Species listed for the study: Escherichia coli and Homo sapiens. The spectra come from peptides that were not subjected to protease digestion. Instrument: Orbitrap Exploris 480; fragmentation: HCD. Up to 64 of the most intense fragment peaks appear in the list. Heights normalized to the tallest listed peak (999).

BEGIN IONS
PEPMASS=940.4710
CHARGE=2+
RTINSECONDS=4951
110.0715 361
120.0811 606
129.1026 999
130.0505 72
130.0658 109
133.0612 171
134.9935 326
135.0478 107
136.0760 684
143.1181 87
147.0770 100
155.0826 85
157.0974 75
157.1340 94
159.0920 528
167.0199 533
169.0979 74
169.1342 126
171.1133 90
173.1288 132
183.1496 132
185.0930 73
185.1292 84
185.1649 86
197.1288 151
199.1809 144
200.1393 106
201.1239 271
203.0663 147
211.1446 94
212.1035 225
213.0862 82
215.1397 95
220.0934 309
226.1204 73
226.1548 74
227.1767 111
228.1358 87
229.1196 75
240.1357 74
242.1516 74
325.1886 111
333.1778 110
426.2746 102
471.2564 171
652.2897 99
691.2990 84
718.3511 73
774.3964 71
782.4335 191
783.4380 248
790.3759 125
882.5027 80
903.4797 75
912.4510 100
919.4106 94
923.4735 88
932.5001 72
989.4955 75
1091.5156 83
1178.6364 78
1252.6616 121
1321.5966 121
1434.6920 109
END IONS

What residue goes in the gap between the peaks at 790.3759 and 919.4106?
Observed 129.0347, residue mass 129.0426, matched to glutamate (E).

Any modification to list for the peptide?
No.

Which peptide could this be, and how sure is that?
SSKSWDVETATELLLSN
How sure: high
Other candidates: none

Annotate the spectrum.
133.0612 (y1) | 220.0934 (y2) | 333.1778 (y3) | 691.2990 (b6) | 790.3759 (b7) | 919.4106 (b8) | 1091.5156 (b10) | 1321.5966 (b12) | 1434.6920 (b13) | 774.3964 (b14(2+)) | 203.0663 (y2-NH3) | 652.2897 (b12-H2O(2+)) | 147.0770 (a2) | 159.0920 (immonium W)